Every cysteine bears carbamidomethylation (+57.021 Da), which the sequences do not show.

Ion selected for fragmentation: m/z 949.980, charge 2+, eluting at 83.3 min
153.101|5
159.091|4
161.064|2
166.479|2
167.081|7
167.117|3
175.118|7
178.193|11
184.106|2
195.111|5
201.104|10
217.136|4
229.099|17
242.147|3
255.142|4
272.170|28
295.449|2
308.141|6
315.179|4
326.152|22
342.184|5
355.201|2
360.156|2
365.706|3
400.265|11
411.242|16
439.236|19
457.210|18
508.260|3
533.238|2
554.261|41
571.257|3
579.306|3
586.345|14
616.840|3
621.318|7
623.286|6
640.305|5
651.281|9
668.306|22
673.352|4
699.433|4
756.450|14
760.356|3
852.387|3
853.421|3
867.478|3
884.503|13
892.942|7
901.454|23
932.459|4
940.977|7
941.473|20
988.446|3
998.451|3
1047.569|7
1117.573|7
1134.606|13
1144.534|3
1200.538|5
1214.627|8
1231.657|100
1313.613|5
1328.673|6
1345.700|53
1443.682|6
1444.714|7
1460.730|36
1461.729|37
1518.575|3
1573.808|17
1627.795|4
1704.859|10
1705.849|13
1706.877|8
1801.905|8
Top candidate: PPMIDNPSYQGIWKPR
How sure: 99%
Calculated mass: 1897.9509 Da
Fragment matches:
ion	m/z
y10	1231.657
y11	1345.700
b5	554.261
y12 isotope	1461.729
y12	1460.730
y2	272.170
y15++	901.454
b3	326.152
b6	668.306
precursor-NH3++	941.473
b4	439.236
int PMID	457.210
int PM	229.099
y13	1573.808
a4	411.242
y6	756.450
y4	586.345
y7	884.503
y9	1134.606
y14 isotope	1705.849
y3	400.265
int PM-CO	201.104
y14	1704.859
b6-NH3	651.281
y10-NH3	1214.627
y15	1801.905
y9-NH3	1117.573
y8	1047.569
y1	175.118
y15-NH3++	892.942
precursor-H2O++	940.977
y12-NH3	1443.682
y11-NH3	1328.673
b3-H2O	308.141
b12	1313.613
b2	195.111
int PMI	342.184
b11	1200.538
b14	1627.795
immonium W	159.091
y5	699.433
int WK	315.179
y11++	673.352
y2-NH3	255.142
int PMIDN	571.257
y7-NH3	867.478
a2	167.117
b8	852.387
int MID	360.156

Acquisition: Taxonomy: Homo sapiens. Experimental condition: material: retinal pigment epithelium, organelle-enriched fraction; clinical group: early AMD (Minnesota Grading System stage 2). Proteolytic enzyme: trypsin. Instrument of acquisition: Orbitrap Fusion Lumos.